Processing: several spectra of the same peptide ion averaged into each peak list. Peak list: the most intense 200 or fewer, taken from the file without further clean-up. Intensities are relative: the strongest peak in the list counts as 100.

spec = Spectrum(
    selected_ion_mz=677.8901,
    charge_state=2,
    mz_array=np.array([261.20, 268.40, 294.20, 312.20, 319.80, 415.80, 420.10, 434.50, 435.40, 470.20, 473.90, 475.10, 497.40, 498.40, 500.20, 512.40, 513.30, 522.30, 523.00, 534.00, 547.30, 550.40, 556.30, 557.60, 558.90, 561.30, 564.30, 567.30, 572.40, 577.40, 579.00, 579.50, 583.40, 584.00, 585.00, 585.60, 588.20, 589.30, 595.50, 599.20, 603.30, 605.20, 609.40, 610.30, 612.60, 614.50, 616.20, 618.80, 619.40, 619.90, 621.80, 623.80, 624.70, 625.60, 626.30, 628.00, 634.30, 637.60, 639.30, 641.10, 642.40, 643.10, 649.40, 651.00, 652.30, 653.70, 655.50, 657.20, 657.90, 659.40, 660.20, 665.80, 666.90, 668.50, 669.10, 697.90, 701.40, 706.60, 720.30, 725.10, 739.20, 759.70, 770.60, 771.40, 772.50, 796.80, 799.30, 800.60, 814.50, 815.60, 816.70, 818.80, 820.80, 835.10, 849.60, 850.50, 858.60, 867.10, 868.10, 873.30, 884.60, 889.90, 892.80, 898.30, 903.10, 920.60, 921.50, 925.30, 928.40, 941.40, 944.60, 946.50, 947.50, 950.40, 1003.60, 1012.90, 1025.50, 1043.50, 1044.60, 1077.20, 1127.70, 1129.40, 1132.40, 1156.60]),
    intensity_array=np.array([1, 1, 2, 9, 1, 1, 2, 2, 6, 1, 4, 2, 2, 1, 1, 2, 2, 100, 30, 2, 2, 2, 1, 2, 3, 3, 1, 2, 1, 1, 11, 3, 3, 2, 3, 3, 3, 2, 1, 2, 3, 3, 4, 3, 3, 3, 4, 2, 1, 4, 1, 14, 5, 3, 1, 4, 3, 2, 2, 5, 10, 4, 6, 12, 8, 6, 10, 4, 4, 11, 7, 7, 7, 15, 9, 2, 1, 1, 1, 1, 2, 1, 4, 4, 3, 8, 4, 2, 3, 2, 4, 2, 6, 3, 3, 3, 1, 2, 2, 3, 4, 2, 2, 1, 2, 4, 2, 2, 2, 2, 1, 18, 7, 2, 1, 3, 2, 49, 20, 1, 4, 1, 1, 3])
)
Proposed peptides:
1. TPIPPSIVDFIR (confidence 0.99)
PTMs: none
Chemical formula: C64H103N15O17
Theoretical neutral mass: 1353.7656 Da
Matched intensity: 39%
Order not fixed by the main ion series: T1-P2, P5-I7, V8-D9, F10-R12
Annotation:
* 522.30 = y9++
* 1043.50 = y9
* 1044.60 = y9 M+1
* 946.50 = y8
* 579.00 = y10++
* 312.20 = b3
* 669.10 = p-H2O++
* 947.50 = y8 M+1
* 435.40 = y3
* 649.40 = y5
* 920.60 = b9
* 1156.60 = y10
* 921.50 = b9 M+1

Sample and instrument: The sample originates from Schizosaccharomyces pombe. Ions fragmented via CID. Low-resolution MS/MS; allow 0.5 m/z on fragment masses.